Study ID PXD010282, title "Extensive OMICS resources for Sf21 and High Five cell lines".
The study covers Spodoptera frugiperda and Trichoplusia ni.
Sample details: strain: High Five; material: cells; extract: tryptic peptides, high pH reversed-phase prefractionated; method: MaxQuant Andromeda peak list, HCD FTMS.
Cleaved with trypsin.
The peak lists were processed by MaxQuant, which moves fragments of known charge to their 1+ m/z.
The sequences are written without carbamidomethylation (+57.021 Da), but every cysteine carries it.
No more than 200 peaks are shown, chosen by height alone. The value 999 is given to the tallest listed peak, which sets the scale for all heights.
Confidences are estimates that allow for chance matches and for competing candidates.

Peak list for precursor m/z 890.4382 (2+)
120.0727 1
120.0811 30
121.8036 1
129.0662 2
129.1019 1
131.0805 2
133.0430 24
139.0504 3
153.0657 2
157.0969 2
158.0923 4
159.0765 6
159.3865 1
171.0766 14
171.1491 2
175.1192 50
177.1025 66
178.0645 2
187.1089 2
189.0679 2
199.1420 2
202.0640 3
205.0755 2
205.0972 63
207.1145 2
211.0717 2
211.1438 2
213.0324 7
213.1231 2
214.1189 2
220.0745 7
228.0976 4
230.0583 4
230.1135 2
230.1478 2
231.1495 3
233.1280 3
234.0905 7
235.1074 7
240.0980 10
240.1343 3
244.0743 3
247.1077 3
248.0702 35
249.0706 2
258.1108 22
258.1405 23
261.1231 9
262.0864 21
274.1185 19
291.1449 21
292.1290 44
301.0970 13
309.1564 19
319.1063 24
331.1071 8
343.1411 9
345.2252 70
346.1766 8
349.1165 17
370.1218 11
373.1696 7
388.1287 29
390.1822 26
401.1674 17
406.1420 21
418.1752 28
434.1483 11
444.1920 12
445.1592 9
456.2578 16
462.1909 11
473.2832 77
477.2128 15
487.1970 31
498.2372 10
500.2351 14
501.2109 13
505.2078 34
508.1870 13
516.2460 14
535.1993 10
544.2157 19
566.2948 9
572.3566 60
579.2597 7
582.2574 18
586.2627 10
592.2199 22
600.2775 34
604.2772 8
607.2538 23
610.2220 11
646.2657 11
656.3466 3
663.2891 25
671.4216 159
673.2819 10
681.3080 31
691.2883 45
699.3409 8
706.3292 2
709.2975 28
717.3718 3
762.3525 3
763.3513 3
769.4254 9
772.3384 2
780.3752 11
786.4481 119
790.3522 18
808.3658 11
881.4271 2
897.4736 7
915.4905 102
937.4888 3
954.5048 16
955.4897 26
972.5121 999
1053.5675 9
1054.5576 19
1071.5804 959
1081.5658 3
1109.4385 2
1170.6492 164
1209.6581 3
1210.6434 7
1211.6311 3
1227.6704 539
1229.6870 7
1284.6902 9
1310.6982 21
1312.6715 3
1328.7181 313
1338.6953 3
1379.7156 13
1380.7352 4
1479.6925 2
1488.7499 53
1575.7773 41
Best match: GFSCTGVVGEDVVQGLR, probability 99%
PTMs: only the fixed ones
Theoretical neutral mass: 1778.8621 Da
Precursor error: -0.2 ppm
Precursor neutral mass: 1778.862 Da
Residues whose order the peaks leave open: G1-F2, G15-L16
Explained peaks: 120.0811 (immonium F); 129.1019 (internal GV-CO); 131.0805 (internal TG-CO); 133.0430 (immonium C(cam)); 157.0969 (internal GV); 158.0923 (y_1-NH3); 159.0765 (internal TG); 175.1192 (y_1); 177.1025 (a_2); 205.0972 (b_2); 207.1145 (internal FS-CO); 220.0745 (internal SC-CO); 230.0583 (internal SC-H2O); 234.0905 (internal CT-CO); 235.1074 (internal FS); 244.0743 (internal CT-H2O); 248.0702 (internal SC); 249.0706 (internal SC M+1); 262.0864 (internal CT); 274.1185 (b_3-H2O); 292.1290 (b_3); 301.0970 (internal CTG-H2O); 319.1063 (internal CTG); 331.1071 (internal SCT-H2O); 345.2252 (y_3); 349.1165 (internal SCT); 401.1674 (internal VGED); 406.1420 (internal SCTG); 418.1752 (internal CTGV); 434.1483 (b_4-H2O); 456.2578 (y_4-NH3); 473.2832 (y_4); 535.1993 (b_5-H2O); 572.3566 (y_5); 592.2199 (b_6-H2O); 656.3466 (y_13-NH3^2+); 671.4216 (y_6); 681.3080 (a_7); 691.2883 (b_7-H2O); 709.2975 (b_7); 769.4254 (y_7-NH3); 780.3752 (a_8); 786.4481 (y_7); 790.3522 (b_8-H2O); 808.3658 (b_8); 881.4271 (prec-H2O^2+); 897.4736 (y_8-H2O); 915.4905 (y_8); 954.5048 (y_9-H2O); 955.4897 (y_9-NH3); 972.5121 (y_9); 1053.5675 (y_10-H2O); 1054.5576 (y_10-NH3); 1071.5804 (y_10); 1170.6492 (y_11); 1209.6581 (y_12-H2O); 1210.6434 (y_12-NH3); 1227.6704 (y_12); 1310.6982 (y_13-H2O); 1328.7181 (y_13); 1488.7499 (y_14); 1575.7773 (y_15)